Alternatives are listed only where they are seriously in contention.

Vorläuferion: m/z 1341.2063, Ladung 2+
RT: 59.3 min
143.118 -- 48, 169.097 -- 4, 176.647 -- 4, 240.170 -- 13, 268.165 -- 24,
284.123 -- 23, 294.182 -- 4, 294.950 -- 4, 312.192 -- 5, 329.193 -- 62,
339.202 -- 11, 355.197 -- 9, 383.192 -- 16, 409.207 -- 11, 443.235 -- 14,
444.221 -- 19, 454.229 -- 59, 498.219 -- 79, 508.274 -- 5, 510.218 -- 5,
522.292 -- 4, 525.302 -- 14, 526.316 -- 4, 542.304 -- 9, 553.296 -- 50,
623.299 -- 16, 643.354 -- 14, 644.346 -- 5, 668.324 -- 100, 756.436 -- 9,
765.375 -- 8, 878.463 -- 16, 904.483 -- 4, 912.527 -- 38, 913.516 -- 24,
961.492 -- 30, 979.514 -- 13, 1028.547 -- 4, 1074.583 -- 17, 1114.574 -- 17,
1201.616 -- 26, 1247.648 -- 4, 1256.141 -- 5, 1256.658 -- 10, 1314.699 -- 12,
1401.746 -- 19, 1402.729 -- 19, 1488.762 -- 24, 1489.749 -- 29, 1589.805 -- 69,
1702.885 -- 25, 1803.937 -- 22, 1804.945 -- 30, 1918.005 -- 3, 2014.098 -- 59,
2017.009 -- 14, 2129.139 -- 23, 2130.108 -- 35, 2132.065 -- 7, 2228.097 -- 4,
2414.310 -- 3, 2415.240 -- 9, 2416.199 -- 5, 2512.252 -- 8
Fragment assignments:
143.118: a1
169.097: int(PA)
240.170: a2
268.165: b2
284.123: int(PAD)
294.182: int(PLT-H2O)
312.192: int(PLT)
329.193: y3
339.202: b3
383.192: int(PADV)
443.235: y4
454.229: b4
498.219: int(PADVD)
525.302: a5
542.304: y5
553.296: b5
643.354: y6
668.324: b6
756.436: y7
765.375: b7
878.463: b8
912.527: y9
961.492: b9-H2O
979.514: b9
1074.583: b10-H2O
1114.574: y11
1201.616: y12
1247.648: y25-NH3^2
1256.141: y25^2
1314.699: y13
1401.746: y14
1488.762: y15
1589.805: y16
1702.885: y17
1803.937: y18
1804.945: y18 M+1
2014.098: y20
Candidate sequences:
* [Carbamidomethyl]-IPADVDPLTITSSLSSDGVLTVNGPR, probability 0.90
Monoisotopic mass: 2680.3919 Da
Precursor mass error: +2.3 ppm
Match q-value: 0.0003
Protein: Alpha-crystallin B chain (CRYAB, P02511)
Residues: 124-149
Taxon: Homo sapiens
Precursor neutral mass: 2680.398 Da
Residues the ladder does not order: S16-D17, G18-V19, G24-R26

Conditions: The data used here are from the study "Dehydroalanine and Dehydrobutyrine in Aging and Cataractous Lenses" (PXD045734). The analysed material came from Homo sapiens. Sample conditions: material: lens fiber cells; extract: urea-insoluble fraction; lens region: outer nucleus. For digestion, trypsin was used. Note that the data were acquired on Q Exactive with HCD fragmentation.